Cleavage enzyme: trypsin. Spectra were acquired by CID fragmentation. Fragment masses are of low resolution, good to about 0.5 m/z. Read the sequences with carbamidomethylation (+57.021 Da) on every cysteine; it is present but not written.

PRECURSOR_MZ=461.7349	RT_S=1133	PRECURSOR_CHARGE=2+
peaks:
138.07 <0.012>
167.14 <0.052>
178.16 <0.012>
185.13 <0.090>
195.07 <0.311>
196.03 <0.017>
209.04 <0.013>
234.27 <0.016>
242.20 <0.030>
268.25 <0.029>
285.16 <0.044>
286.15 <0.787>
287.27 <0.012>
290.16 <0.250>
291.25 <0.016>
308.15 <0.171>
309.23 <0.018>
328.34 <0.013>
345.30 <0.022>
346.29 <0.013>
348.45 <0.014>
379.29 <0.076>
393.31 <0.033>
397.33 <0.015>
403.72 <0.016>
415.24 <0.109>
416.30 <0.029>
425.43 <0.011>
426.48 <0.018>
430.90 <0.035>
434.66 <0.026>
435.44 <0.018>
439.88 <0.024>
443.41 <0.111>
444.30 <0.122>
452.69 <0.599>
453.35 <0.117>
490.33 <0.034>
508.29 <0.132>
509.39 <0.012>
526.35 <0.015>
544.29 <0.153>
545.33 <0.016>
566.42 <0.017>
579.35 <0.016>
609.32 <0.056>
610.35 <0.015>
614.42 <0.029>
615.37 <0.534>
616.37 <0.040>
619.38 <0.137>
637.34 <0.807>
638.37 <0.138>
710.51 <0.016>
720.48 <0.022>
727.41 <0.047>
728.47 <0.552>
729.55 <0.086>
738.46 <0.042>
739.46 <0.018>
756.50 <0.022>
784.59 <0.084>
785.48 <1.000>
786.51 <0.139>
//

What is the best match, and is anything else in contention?
HGLAEETR[Label:13C(6)15N(4)] (confidence 0.99)

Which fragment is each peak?
185.13: y(1), 195.07: b(2), 268.25: y(2)-H2O, 286.15: y(2), 290.16: b(3)-H2O, 308.15: b(3) or y(5)²⁺, 379.29: b(4), 393.31: y(7)²⁺, 415.24: y(3), 416.30: y(3) 13C, 452.69: p-H2O²⁺, 490.33: b(5)-H2O, 508.29: b(5), 509.39: b(5) 13C, 544.29: y(4), 545.33: y(4) 13C, 609.32: a(6), 615.37: y(5), 616.37: y(5) 13C, 619.38: b(6)-H2O, 637.34: b(6), 638.37: b(6) 13C, 720.48: b(7)-H2O, 728.47: y(6), 729.55: y(6) 13C, 738.46: b(7), 739.46: b(7) 13C, 785.48: y(7), 786.51: y(7) 13C

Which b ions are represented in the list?
b2, b4, b5, b6 and b7.

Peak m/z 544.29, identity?
The annotation at m/z 544.29 is y(4), which stands for the last 4 residues (EETR), charge 1+.

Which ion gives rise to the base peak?
mz=785.48; ion=y(7); description=the last 7 residues (GLAEETR), charge 1+